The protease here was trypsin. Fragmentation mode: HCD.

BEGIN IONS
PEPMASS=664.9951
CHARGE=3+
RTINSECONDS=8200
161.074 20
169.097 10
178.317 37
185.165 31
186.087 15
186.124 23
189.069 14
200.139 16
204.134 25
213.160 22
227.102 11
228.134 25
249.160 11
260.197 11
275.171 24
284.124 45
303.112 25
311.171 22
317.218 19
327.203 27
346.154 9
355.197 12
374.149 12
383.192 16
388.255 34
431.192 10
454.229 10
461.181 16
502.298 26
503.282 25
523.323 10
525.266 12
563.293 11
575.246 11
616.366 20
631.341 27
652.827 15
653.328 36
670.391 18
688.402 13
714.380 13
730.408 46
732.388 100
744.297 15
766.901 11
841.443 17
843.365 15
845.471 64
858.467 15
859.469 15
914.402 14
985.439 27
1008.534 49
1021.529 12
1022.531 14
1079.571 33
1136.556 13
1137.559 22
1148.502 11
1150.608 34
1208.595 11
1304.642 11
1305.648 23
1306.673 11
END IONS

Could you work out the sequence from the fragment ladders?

The uncharged mass of the precursor at m/z 664.9951 (3+) is 1991.963 Da.

The y ladder begins at 19.018 (water plus a proton) and is read from the C-terminus:
y2 260.197: +241.179 = a gap that could be K + L/I
y3 317.218: +57.021 = G
y4 388.255: +71.037 = A
y5 502.298: +114.043 = N
y6 631.341: +129.043 = E
y7 732.388: +101.047 = T
y8 845.471: +113.083 = L/I
y9 1008.534: +163.063 = Y
y10 1079.571: +71.037 = A
y11 1150.608: +71.037 = A
End of the y ladder to MH+: 842.36 = a gap that this step does not resolve

The b series goes from the N-terminus, and its starting value is a proton (1.007):
b2 189.069: +188.062 = a gap that could be G + M, or S + T
b3 303.112: +114.043 = N
b4 374.149: +71.037 = A
b5 461.181: +87.032 = S
b(n) 744.297: +283.116 = a gap that could be P + W
b(n) 843.365: +99.068 = V
b(n) 914.402: +71.037 = A
b(n) 985.439: +71.037 = A
b(n) 1148.502: +163.063 = Y

From these steps alone: [gap 188.062]NAS[gap 283.116]VAAYLTENAG[gap 241.179]. I and L are not distinguished.

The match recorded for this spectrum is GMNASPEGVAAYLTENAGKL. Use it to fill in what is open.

- GM: calculated 188.062, observed 188.062
- PEG: calculated 283.117, observed 283.116
- KL: calculated 241.179, observed 241.179
The whole peptide comes to 1991.962 Da, against 1991.963 measured.

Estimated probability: 99%
Interpreted peaks:
161.074 a(2)
186.087 internal NA
186.124 internal GK
189.069 b(2)
227.102 internal PE
228.134 internal GVA
260.197 y(2)
284.124 internal PEG
303.112 b(3)
317.218 y(3)
346.154 a(4)
374.149 b(4)
383.192 internal PEGV
388.255 y(4)
454.229 internal PEGVA
461.181 b(5)
502.298 y(5)
525.266 internal PEGVAA
631.341 y(6)
714.380 y(7)-H2O
732.388 y(7)
744.297 b(8)
766.901 y(15)(2+)
843.365 b(9)
845.471 y(8)
914.402 b(10)
985.439 b(11)
1008.534 y(9)
1079.571 y(10)
1148.502 b(12)
1150.608 y(11)
Probably co-isolated: VLNLTFPADYQNLDLAGK, 3+, precursor 664.69. Ions: y(2) 204.134, b(2) 213.160, y(3) 275.171, b(3) 327.203, y(5) 503.282, y(6) 616.366, b(6) 688.402, y(7) 730.408, y(8) 858.467, y(9) 1021.529, y(10) 1136.556, y(12) 1304.642